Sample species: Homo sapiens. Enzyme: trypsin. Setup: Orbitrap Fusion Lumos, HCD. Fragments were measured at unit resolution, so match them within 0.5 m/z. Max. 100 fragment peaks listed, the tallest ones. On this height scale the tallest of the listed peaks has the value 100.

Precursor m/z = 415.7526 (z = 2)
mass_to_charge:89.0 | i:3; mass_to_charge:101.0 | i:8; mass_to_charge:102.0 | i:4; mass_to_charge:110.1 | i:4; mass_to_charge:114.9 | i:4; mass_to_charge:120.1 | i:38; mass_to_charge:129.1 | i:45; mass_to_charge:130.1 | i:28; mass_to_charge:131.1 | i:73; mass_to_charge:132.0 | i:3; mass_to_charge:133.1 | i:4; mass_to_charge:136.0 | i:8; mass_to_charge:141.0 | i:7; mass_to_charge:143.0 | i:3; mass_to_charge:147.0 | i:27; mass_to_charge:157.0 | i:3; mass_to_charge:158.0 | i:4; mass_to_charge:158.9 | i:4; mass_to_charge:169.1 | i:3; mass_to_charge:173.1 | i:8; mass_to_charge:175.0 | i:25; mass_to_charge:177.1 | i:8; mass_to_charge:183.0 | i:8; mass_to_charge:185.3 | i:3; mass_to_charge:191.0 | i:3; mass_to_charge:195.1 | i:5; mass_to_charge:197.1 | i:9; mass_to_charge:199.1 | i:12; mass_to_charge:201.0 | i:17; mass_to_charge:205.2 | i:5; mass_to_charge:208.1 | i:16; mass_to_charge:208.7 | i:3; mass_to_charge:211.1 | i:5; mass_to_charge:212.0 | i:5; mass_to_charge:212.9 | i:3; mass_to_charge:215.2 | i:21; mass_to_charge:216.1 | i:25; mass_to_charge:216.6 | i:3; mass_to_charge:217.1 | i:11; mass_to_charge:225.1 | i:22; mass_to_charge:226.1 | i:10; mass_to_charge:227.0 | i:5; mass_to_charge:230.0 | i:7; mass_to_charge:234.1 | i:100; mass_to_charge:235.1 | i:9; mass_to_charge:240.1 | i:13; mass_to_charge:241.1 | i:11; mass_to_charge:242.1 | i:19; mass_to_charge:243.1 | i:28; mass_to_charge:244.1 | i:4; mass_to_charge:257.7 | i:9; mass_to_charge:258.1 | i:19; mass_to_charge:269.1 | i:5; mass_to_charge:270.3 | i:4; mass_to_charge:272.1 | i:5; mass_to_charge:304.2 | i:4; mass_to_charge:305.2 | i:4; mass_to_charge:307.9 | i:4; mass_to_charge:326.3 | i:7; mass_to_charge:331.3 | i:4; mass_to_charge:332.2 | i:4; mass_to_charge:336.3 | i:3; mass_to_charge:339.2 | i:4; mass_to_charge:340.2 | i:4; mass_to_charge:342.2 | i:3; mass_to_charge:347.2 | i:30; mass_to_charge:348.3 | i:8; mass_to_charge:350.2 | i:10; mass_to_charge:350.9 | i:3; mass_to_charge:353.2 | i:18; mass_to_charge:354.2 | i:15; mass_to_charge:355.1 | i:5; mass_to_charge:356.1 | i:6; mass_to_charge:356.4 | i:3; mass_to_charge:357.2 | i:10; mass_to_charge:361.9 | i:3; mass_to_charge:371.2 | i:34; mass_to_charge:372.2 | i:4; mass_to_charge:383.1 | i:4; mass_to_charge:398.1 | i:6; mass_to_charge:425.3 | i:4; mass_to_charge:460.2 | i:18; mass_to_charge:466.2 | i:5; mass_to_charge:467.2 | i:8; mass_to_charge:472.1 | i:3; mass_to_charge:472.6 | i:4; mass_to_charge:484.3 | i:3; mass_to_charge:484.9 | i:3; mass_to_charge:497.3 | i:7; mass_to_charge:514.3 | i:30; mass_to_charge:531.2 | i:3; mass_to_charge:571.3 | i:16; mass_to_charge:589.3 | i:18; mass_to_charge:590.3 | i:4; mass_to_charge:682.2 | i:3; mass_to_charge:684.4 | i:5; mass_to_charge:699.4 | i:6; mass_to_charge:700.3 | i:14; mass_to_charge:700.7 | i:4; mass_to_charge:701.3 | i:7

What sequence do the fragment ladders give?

With m/z 415.7526 and charge 2+, the precursor has a neutral mass of 829.491 Da.

Series: y; read from: C-terminus; start: water plus a proton (19.018):
y1 147.0: +128.0 = K/Q
y3 347.2: +200.2 = perhaps A + E, or L/I + S, or T + V (order unknown)
y4 460.2: +113.0 = L/I
What is left from the last y ion to MH+: 370.3 = an unassigned stretch

The b series is read from the N-terminus and starts from a proton (1.007):
b2 243.1: +242.1 = perhaps E + L/I, or K/Q + N (order unknown)
b3 371.2: +128.1 = K/Q
b4 484.3: +113.1 = L/I
b5 571.3: +87.0 = S
The whole peptide (MH+ - H2O) lies 241.2 above the last b ion, matching perhaps K/Q + L/I (order unknown)

Across the two ladders, b 571.3 to the complement of y 147.0: 113.2 = L/I

That gives [242.1 Da](K/Q)LSL(K/Q); these steps do not settle the rest. Any L could be I.

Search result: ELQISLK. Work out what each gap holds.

- EL: calculated 242.127, observed 242.1
The whole peptide comes to 829.491 Da, against 829.491 measured.

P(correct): 90%
Annotation: 129.1 = y1-H2O | 147.0 = y1 | 215.2 = a2 | 225.1 = b2-H2O | 242.1 = y2-H2O | 243.1 = b2 | 347.2 = y3 | 353.2 = b3-H2O | 371.2 = b3 | 372.2 = b3 iso1 | 460.2 = y4 | 467.2 = b4-NH3 | 484.3 = b4 | 571.3 = b5